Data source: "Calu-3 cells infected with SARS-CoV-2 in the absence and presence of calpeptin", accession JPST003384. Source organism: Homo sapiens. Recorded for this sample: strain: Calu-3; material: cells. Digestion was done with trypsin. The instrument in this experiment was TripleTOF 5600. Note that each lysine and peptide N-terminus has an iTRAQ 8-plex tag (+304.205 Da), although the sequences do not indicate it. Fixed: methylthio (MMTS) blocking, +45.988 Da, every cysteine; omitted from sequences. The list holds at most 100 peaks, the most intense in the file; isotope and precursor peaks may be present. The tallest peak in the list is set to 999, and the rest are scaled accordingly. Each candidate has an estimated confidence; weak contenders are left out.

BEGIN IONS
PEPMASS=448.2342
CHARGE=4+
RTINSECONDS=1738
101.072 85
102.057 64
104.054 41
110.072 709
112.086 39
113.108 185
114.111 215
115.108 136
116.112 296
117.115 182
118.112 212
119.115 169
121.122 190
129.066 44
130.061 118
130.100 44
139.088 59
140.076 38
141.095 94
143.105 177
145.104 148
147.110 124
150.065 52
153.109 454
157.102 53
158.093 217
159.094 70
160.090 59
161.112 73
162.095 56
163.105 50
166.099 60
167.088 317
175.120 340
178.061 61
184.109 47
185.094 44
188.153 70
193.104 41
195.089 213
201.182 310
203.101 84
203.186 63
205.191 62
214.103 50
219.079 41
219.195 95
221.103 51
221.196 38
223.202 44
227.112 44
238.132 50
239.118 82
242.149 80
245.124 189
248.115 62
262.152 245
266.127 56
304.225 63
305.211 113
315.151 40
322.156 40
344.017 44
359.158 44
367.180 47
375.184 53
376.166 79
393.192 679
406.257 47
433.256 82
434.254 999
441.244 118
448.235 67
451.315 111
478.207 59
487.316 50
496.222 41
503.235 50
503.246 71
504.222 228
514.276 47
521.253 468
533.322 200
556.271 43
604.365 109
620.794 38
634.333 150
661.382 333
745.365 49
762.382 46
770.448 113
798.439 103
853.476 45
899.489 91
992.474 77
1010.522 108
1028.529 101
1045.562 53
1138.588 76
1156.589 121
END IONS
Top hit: EVAGHTEQLQMSR
Conf.: firm
Other candidates: none close
Modifications: only the fixed ones
Elemental formula: C67[13C]7H124N23[15N]O25S
Calculated mass: 1788.9095 Da
Intensity explained: 68%
Bonds covered: 12 of 12
Organism: Homo sapiens
Neutral mass: 1788.908 Da
Residues the ladder does not order: none
Fragment annotation: 101.072 [Q immonium]; 102.057 [E immonium]; 104.054 [M immonium]; 110.072 [H immonium]; 112.086 [R-NH3 immonium]; 113.108 [reporter]; 114.111 [reporter]; 115.108 [reporter]; 116.112 [reporter]; 117.115 [reporter]; 118.112 [reporter]; 119.115 [reporter]; 121.122 [reporter]; 129.066 [int. AG]; 158.093 [y1-NH3]; 159.094 [y1-NH3 13C]; 175.120 [y1]; 195.089 [int. GH]; 219.079 [int. MS]; 242.149 [int. QL]; 245.124 [y2-NH3]; 262.152 [y2]; 266.127 [int. AGH]; 305.211 [intact tag]; 359.158 [int. TEQ]; 375.184 [y3-H2O]; 376.166 [y3-NH3]; 393.192 [y3]; 406.257 [a1]; 434.254 [b1]; 441.244 [b6-H2O²⁺]; 448.235 [prec⁴⁺]; 503.235 [y4-H2O]; 504.222 [y4-NH3]; 521.253 [y4]; 533.322 [b2]; 556.271 [y9-H2O²⁺]; 604.365 [b3]; 620.794 [y11-NH3²⁺]; 634.333 [y5]; 661.382 [b4]; 745.365 [y6-NH3]; 762.382 [y6]; 770.448 [a5]; 798.439 [b5]; 899.489 [b6]; 992.474 [y8]; 1010.522 [b7-H2O]; 1028.529 [b7]; 1138.588 [b8-H2O]; 1156.589 [b8]